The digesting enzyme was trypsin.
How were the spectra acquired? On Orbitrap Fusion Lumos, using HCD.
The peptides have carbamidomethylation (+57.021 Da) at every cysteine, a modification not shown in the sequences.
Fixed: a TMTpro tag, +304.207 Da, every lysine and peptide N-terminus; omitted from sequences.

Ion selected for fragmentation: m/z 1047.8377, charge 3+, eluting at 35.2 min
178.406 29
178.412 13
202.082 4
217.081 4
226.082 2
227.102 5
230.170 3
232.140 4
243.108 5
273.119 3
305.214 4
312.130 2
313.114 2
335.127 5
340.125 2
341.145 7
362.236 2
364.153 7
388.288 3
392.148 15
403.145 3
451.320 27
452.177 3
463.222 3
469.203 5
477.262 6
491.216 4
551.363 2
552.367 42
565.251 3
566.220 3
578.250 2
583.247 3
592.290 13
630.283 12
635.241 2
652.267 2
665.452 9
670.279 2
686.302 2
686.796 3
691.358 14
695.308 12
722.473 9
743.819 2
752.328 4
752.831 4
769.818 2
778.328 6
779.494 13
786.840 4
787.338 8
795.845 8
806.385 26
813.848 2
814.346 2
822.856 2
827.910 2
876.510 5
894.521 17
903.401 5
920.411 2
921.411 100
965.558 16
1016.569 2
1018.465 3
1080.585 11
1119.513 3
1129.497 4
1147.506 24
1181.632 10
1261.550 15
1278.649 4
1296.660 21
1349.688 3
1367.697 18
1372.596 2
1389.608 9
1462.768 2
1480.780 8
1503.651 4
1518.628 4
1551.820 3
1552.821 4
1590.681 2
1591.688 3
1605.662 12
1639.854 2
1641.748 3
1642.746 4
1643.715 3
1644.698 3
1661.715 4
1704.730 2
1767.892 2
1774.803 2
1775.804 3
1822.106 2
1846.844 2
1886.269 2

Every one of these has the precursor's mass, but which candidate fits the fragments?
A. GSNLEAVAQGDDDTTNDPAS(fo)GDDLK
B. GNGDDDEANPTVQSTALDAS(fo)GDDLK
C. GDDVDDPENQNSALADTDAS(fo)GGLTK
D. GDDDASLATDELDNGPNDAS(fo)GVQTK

GDDVDDPENQNSALADTDAS(fo)GGLTK (C). Matched b and y ions by option: 2 for A, 3 for B, 27 for C and 6 for D.

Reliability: fairly high, 90%
Peak identities: {"202.082": "int. NS", "217.081": "int. DT", "227.102": "int. PE", "243.108": "int. NQ", "273.119": "int. NSA", "305.214": "intact tag", "341.145": "int. PEN", "362.236": "b1", "403.145": "int. ADTD", "451.320": "y1", "469.203": "int. PENQ", "477.262": "b2", "552.367": "y2", "583.247": "int. PENQN", "592.290": "b3", "665.452": "y3", "670.279": "int. PENQNS", "691.358": "b4", "722.473": "y4", "779.494": "y5", "806.385": "b5", "876.510": "y6-H2O", "894.521": "y6", "903.401": "b6-H2O", "921.411": "b6", "965.558": "y7", "1018.465": "b7", "1080.585": "y8", "1119.513": "a8", "1129.497": "b8-H2O", "1147.506": "b8", "1181.632": "y9", "1261.550": "b9", "1278.649": "y10-H2O", "1296.660": "y10", "1349.688": "y11-H2O", "1367.697": "y11", "1389.608": "b10", "1462.768": "y12-H2O", "1480.780": "y12", "1503.651": "b11", "1551.820": "y13", "1552.821": "y13 13C", "1590.681": "b12", "1591.688": "b12 13C", "1643.715": "b13-H2O", "1644.698": "b13-NH3", "1661.715": "b13", "1774.803": "b14", "1775.804": "b14 13C"}